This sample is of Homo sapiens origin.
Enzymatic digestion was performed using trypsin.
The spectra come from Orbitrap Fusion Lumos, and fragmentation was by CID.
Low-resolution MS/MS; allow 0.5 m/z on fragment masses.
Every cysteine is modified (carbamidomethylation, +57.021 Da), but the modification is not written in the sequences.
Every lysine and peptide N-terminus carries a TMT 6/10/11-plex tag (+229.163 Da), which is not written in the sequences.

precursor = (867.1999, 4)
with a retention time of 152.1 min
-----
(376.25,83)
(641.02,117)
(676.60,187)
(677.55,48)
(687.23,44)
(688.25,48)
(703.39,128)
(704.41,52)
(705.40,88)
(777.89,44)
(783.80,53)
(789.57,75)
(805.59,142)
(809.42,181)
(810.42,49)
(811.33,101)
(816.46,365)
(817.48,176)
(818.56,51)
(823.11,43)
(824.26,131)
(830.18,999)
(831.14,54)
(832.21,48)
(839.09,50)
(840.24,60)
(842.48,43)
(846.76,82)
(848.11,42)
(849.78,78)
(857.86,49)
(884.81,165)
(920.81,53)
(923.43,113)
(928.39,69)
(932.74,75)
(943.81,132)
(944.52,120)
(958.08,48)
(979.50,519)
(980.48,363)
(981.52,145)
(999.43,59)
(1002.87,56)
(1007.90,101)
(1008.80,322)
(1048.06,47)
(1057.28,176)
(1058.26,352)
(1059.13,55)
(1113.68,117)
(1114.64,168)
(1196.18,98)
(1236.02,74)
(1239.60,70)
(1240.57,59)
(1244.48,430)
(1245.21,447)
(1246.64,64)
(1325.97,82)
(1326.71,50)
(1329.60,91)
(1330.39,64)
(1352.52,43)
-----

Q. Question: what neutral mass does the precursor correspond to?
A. Evaluating 4 × (m/z − 1.00728) gives 3464.770 Da.

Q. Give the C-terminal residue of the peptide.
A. Arginine (R).

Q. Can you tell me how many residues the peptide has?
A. Length: 25 residues.

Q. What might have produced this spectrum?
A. MVNELYPYIVEFEEEAKNPGLETHR (prob. 99%)

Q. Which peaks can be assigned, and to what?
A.
* 830.18 = y19³⁺
* 979.50 = b6
* 1244.48 = y19²⁺
* 816.46 = b5
* 980.48 = b6 13C
* 1058.26 = b15²⁺
* 676.60 = y10²⁺
* 809.42 = y7
* 817.48 = b5 13C
* 805.59 = y12²⁺
* 943.81 = y14²⁺
* 703.39 = b4
* 641.02 = y9²⁺
* 923.43 = y8
* 1007.90 = y15²⁺
* 1329.60 = b18²⁺
* 705.40 = y16³⁺
* 1325.97 = y20²⁺
* 1239.60 = b8
* 1240.57 = b8 13C
* 704.41 = b4 13C
* 810.42 = y7 13C

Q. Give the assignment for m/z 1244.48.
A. m/z 1244.48 is assigned as y19²⁺, that is, the last 19 residues (PYIVEFEEEAKNPGLETHR), charge 2+.

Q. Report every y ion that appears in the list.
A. y7, y8, y9, y10, y12, y14, y15, y16, y19 and y20.

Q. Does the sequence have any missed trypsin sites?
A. Yes, 1: after K17.